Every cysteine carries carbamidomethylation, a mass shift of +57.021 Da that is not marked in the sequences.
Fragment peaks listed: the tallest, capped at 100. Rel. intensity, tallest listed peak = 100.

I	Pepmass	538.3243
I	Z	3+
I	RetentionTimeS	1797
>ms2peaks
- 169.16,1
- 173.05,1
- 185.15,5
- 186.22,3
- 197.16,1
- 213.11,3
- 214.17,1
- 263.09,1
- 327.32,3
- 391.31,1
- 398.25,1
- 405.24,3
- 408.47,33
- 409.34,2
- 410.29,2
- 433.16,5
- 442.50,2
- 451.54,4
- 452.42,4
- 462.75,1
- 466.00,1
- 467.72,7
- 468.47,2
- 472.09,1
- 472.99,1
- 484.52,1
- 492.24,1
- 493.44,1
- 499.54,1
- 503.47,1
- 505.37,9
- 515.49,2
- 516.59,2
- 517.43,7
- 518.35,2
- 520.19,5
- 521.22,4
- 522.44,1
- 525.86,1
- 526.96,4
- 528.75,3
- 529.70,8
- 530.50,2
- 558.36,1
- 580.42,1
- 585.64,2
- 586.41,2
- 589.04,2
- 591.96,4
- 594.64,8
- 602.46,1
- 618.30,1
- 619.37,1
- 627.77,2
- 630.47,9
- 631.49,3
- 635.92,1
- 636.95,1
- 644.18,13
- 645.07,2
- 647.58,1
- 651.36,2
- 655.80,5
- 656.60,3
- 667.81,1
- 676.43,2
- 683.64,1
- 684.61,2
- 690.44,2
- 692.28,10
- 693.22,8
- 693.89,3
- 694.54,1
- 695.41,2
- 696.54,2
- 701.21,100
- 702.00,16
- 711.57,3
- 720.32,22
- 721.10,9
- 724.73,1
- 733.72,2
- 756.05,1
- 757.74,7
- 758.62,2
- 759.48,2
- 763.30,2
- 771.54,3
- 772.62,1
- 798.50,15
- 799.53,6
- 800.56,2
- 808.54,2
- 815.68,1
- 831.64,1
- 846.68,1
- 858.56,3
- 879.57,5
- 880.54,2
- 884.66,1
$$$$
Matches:
1. VINVEKDGKIGLSIK (very high)
Modifications: none
Bonds covered: 8 of 14
Source protein: Uncharacterized protein YabR (yabR, P37560)
Location: 60-74
Organism: Bacillus subtilis
Neutral mass: 1611.951 Da
Marked peaks: 185.15 [a2]; 213.11 [b2]; 327.32 [b3]; 408.47 [y8(2+)]; 505.37 [y14(3+)]; 517.43 [y5]; 518.35 [y5+i]; 529.70 [y10(2+)]; 594.64 [y11(2+)]; 630.47 [y6]; 631.49 [y6+i]; 644.18 [y12(2+)]; 692.28 [y13-18(2+) or y13-17(2+)]; 701.21 [y13(2+)]; 757.74 [y14(2+)]; 798.50 [b7]; 799.53 [b7+i]

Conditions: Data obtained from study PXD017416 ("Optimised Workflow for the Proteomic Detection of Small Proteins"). Sampled organism(s): Bacillus subtilis subsp. subtilis str. 168. Sample details: strain: 168 trp+; material: cells (intracellular proteins); extract: Arg-C digest; method: LTQ Orbitrap Elite, CID. The method of fragmentation was CID. The fragment scans are low resolution (about ±0.5 m/z).